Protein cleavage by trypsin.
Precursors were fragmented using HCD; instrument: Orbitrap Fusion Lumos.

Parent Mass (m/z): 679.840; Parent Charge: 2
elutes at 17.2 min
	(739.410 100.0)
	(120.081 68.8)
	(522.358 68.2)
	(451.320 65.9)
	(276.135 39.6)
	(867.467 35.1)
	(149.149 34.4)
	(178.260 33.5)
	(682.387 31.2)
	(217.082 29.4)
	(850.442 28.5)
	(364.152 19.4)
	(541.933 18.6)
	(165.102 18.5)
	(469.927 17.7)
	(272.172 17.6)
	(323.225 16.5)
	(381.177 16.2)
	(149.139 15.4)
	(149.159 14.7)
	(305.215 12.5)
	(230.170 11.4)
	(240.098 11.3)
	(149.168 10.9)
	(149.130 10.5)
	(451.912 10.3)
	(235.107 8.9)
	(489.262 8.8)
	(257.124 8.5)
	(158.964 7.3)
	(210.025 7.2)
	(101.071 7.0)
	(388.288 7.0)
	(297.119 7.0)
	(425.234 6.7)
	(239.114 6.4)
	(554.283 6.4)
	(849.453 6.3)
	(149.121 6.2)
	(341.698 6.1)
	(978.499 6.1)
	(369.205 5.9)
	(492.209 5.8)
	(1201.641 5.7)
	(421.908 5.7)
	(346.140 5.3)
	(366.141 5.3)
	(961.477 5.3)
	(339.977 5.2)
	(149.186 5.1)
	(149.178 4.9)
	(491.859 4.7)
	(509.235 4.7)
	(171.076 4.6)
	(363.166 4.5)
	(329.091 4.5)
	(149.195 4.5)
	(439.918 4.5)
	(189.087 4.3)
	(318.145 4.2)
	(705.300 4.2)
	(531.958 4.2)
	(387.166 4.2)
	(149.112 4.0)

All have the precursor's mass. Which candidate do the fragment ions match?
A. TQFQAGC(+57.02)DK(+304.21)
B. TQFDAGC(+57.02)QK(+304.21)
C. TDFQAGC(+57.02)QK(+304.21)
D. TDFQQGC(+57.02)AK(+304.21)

D (TDFQQGC(+57.02)AK(+304.21)).

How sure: high
Explained peaks:
imm. Q	101.07
imm. F	120.08
a2+	189.09
b2+	217.08
int(QQ)	257.12
int(FQ)	276.14
tag ion	305.22
b3-H2O+	346.14
b3+	364.15
y1+	451.32
b4+	492.21
y2+	522.36
y3+	682.39
y4+	739.41
y5-NH3+	850.44
y5+	867.47
y6-NH3+	978.50